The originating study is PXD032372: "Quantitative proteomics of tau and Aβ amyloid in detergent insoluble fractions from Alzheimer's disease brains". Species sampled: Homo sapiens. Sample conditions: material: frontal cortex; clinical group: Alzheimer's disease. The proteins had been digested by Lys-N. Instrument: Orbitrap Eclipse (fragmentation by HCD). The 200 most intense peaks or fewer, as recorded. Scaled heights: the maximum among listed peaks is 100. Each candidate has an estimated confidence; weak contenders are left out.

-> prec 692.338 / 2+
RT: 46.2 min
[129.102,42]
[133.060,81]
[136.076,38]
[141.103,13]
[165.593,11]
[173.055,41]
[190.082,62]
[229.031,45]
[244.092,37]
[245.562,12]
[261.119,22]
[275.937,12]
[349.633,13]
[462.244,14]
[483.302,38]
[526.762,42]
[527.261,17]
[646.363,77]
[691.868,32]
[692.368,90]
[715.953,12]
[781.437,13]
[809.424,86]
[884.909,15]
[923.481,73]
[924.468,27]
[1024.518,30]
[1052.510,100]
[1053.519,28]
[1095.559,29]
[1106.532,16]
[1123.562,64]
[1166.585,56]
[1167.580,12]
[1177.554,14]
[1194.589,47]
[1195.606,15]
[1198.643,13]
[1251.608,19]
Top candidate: RINVYYNEAAGN (90%)
Share of listed intensity explained: 75%
Backbone bonds with an ion: 8 of 11
Neutral mass: 1382.661 Da
Peptide ends: one end was not made by the enzyme
Ions assigned:
m/z 133.060: y1
m/z 136.076: immonium Y
m/z 173.055: y2-NH3
m/z 190.082: y2
m/z 244.092: y3-NH3
m/z 261.119: y3
m/z 462.244: b7(2+)
m/z 483.302: b4
m/z 526.762: b8(2+)
m/z 527.261: b8(2+) isotope
m/z 646.363: b5
m/z 781.437: a6
m/z 809.424: b6
m/z 923.481: b7
m/z 1024.518: a8
m/z 1052.510: b8
m/z 1053.519: b8 isotope
m/z 1095.559: a9
m/z 1106.532: b9-NH3
m/z 1123.562: b9
m/z 1166.585: a10
m/z 1167.580: a10 isotope
m/z 1177.554: b10-NH3
m/z 1194.589: b10
m/z 1251.608: b11